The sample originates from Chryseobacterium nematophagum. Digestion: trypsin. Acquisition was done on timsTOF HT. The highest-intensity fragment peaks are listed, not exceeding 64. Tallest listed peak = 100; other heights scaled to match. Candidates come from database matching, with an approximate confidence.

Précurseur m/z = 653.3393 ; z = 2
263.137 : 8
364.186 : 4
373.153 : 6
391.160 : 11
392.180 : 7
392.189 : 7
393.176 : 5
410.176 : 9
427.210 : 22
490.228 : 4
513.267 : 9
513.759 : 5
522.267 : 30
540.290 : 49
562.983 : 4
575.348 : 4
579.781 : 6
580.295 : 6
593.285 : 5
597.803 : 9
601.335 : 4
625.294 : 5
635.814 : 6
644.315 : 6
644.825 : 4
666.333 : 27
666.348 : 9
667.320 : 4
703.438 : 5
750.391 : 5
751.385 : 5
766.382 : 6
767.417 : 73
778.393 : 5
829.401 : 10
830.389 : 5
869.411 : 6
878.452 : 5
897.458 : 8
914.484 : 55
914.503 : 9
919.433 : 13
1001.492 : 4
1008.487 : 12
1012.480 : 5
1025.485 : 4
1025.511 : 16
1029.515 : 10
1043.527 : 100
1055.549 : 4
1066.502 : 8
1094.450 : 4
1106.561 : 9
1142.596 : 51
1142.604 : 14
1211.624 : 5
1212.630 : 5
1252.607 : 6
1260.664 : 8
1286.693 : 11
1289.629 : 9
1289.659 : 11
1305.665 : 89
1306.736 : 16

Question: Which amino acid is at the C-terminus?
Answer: R = arginine.

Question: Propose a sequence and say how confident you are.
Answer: YVEFNLIHDR (confident)

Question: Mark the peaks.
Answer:
  263.137 b2
  364.186 a3
  373.153 internal-EFN-H2O
  391.160 internal-EFN
  392.180 b3
  410.176 y3-NH3
  427.210 y3
  490.228 internal-VEFN
  513.267 y8-H2O++
  513.759 y8-NH3++
  522.267 y8++
  540.290 y4
  644.825 parent-NH3++
  750.391 y6-NH3
  766.382 b6
  767.417 y6
  897.458 y7-NH3
  914.484 y7
  1025.511 y8-H2O
  1043.527 y8
  1142.596 y9
  1305.665 parent

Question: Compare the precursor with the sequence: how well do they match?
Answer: The calculated m/z is 653.3329, so the error is +9.7 ppm.

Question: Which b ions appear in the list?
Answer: b2, b3 and b6.